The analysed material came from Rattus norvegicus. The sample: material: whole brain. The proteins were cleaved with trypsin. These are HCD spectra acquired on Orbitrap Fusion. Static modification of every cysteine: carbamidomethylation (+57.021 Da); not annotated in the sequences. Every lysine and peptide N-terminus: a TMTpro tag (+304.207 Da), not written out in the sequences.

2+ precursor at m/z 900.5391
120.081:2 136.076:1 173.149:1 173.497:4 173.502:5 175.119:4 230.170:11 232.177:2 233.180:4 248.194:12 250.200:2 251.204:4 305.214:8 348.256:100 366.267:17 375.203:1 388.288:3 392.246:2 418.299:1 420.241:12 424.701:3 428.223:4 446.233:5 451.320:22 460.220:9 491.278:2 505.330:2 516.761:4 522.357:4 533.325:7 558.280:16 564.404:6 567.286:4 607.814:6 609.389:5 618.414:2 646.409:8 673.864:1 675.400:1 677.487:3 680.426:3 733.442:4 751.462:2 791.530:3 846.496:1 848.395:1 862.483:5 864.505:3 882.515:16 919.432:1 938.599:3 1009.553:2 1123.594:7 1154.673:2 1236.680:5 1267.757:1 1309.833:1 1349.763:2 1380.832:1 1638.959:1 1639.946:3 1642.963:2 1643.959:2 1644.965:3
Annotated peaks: 451.32 y1+; 420.24 b1+; 305.21 cleaved tag; 646.41 b3+; 1123.59 b7+; 533.33 b2+; 564.40 y2+; 862.48 b5+; 1236.68 b8+; 733.44 b4+; 677.49 y3+; 791.53 y4+; 938.60 y5+; 1154.67 y7+; 120.08 immonium F; 1349.76 b9+; 618.41 a3+; 1009.55 b6+; 392.25 a1+; 505.33 a2+; 1267.76 y8+; 1380.83 y9+; 375.20 internal FNL
Candidate peptides:
- DLLSEFNLLK (prob. 99%)
Elemental formula: C71[13C]14H140N14[15N]4O23
Calculated monoisotopic mass: 1799.0690 Da
Error: -3.0 ppm
Share of listed intensity explained: 28%
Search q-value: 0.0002
Protein match: Proto-oncogene tyrosine-protein kinase receptor Ret (Ret, G3V9H8)
Residues: 772-781
Residues whose order the peaks leave open: none